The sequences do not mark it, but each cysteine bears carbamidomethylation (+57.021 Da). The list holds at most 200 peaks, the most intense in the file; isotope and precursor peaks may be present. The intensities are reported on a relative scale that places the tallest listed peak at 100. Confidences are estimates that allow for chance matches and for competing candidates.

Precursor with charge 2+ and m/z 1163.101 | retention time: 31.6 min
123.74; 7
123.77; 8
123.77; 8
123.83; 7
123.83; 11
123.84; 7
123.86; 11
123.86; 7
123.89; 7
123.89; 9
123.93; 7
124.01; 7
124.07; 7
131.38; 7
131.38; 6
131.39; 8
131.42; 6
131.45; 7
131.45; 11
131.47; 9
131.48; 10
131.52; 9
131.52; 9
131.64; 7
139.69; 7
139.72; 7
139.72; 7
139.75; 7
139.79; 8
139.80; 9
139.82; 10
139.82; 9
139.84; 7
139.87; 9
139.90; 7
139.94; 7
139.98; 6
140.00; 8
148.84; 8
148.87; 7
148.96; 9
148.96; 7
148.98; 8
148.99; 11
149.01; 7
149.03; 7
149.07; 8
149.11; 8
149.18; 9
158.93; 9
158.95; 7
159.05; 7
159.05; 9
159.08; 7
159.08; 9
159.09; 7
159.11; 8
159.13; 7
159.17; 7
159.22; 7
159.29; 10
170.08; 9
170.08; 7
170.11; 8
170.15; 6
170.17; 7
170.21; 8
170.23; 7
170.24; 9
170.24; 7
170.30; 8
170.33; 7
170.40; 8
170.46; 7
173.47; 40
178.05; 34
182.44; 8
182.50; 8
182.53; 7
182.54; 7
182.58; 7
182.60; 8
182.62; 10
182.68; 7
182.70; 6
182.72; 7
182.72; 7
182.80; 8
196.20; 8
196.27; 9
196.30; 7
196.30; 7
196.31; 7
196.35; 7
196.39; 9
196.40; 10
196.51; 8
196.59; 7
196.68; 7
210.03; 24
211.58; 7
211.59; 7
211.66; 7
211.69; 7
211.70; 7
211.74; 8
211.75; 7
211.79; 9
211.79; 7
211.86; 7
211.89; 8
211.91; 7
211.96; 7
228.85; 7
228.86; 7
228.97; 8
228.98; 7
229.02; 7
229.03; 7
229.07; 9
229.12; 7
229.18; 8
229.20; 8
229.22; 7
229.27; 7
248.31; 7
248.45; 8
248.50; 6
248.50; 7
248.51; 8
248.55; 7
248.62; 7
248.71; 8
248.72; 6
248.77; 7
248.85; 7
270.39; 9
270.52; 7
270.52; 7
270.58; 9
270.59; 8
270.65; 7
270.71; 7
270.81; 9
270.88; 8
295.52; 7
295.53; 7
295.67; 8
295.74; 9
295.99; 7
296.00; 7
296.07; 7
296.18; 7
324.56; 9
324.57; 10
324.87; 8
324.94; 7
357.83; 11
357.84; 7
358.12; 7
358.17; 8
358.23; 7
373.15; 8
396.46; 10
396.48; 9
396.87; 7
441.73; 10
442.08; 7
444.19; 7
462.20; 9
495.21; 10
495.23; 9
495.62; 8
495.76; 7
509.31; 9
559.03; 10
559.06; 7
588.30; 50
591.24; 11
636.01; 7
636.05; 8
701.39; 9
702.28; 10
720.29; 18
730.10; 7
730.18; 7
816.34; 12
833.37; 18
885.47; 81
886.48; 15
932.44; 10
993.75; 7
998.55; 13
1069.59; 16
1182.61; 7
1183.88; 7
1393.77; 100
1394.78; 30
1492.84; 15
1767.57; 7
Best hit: EFNAEEIVPQVALPSLPENTK (99%)
Explained intensity: 23%
Backbone bonds with an ion: 10 of 20
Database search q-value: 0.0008
Neutral mass: 2324.187 Da
Specificity: one end was not made by the enzyme
Peak labels:
* 373.15 = b3-H2O
* 444.19 = b4-H2O
* 462.20 = b4
* 509.31 = int(PQVAL)
* 588.30 = y5
* 591.24 = b5
* 701.39 = y6
* 702.28 = b6-H2O
* 720.29 = b6
* 816.34 = b7-NH3
* 833.37 = b7
* 885.47 = y8
* 886.48 = y8 isotope
* 932.44 = b8
* 998.55 = y9
* 1069.59 = y10
* 1393.77 = y13
* 1394.78 = y13 isotope
* 1492.84 = y14

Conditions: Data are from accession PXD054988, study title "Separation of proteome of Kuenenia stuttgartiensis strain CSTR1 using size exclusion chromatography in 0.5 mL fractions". The sample derives from Candidatus Kuenenia stuttgartensis. Conditions of this sample: run type: fraction series; strain: CSTR1; material: cell extract; extract: size exclusion fraction F17 (0.5 mL); fraction: F17. Digest: trypsin. Run on Orbitrap Fusion, fragmented with HCD.